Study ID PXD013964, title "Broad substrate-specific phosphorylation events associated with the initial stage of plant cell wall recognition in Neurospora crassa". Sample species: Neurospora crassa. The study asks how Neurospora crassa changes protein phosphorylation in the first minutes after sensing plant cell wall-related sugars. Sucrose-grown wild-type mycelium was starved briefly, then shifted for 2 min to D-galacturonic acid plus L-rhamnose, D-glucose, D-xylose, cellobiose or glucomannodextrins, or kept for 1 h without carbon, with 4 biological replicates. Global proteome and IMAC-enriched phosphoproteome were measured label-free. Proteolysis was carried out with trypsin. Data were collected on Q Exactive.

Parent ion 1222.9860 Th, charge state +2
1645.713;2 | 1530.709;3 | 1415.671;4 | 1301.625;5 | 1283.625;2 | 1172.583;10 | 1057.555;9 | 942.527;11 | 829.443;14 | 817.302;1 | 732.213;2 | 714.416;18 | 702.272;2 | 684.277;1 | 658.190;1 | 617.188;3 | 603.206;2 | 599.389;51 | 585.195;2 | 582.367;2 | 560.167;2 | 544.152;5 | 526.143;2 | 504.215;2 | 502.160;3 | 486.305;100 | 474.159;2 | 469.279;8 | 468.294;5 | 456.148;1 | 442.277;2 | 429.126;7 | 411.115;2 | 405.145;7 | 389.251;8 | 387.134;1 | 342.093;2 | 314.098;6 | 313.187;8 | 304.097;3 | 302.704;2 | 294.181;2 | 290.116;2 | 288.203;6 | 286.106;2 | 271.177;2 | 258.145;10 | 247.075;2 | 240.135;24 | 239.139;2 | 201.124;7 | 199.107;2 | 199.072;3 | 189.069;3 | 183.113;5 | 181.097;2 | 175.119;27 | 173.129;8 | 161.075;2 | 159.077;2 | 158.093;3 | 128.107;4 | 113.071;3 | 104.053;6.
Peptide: VTGMDS(ph)EDDNEDDLDDLPTLR
Match confidence: high, 99%
Mods: phosphorylation on S6
Formula: C94H150N25O47PS
Error: +0.0 ppm
Bond coverage: 17 of 20
Source protein: SYO1-like TPR repeats domain-containing protein (NCU07714, Q7S9J2)
Location: 397-417
Fragment assignments: immonium M 104.053, y1-NH3 158.093, int(TG) 159.077, int(GM-CO) 161.075, a2 173.129, y1 175.119, int(PT-H2O) 181.097, b2-H2O 183.113, int(GM) 189.069, int(PT) 199.107, b2 201.124, b3-H2O 240.135, int(MD) 247.075, b3 258.145, y2-NH3 271.177, y2 288.203, int(TGM) 290.116, int(GMD) 304.097, y3 389.251, int(TGMD) 405.145, y4-H2O 468.294, y4-NH3 469.279, y4 486.305, b5 504.215, y5-NH3 582.367, y5 599.389, b7-H3PO4 702.272, y6 714.416, b8-H3PO4 817.302, y7 829.443, y8 942.527, y9 1057.555, y10 1172.583, y11-H2O 1283.625, y11 1301.625, y12 1415.671, y13 1530.709, y14 1645.713